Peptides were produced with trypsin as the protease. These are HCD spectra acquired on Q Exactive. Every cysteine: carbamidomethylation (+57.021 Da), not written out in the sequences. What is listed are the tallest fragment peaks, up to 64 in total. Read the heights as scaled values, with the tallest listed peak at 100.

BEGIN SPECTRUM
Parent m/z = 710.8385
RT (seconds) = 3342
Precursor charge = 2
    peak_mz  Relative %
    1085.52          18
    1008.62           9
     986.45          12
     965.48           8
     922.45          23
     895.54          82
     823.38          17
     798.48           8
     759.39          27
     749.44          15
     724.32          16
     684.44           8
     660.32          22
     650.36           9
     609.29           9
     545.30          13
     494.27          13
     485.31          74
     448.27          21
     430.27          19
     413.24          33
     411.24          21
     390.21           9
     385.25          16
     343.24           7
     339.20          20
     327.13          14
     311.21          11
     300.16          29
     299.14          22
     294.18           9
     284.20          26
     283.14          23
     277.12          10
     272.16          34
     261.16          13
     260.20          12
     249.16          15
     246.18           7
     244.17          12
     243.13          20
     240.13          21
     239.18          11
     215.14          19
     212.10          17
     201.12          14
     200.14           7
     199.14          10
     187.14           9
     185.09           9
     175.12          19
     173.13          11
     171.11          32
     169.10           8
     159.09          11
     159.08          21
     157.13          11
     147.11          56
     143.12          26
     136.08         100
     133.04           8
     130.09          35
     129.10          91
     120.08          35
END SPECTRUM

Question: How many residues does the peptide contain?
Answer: Length: 12 residues.

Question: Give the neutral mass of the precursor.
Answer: Using (m/z − 1.00728) × 2, the mass is 1419.662 Da.

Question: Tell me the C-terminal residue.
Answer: Lysine, symbol K.

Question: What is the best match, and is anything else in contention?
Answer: {"TGIYYVDDSM(ox)IK": "almost certain, 99%"}

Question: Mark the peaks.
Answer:
129.10	y1-H2O
130.09	y1-NH3
136.08	immonium Y
147.11	y1
159.08	b2
244.17	a3
260.20	y2
272.16	b3
343.24	y3-CH4SO
390.21	y3-NH3
430.27	y4-CH4SO
494.27	y4
545.30	y5-CH4SO
609.29	y5
660.32	y11^2+
724.32	y6
759.39	y7-CH4SO
823.38	y7
922.45	y8-CH4SO
986.45	y8
1085.52	y9-CH4SO
Probable co-eluting peptide: LGIELPNAKPAAVK (2+, m/z 710.93): b2 171.11, y2 246.18, b3 284.20, b4 413.24, y5 485.31, y7 684.44, y8 798.48, y9 895.54, y10 1008.62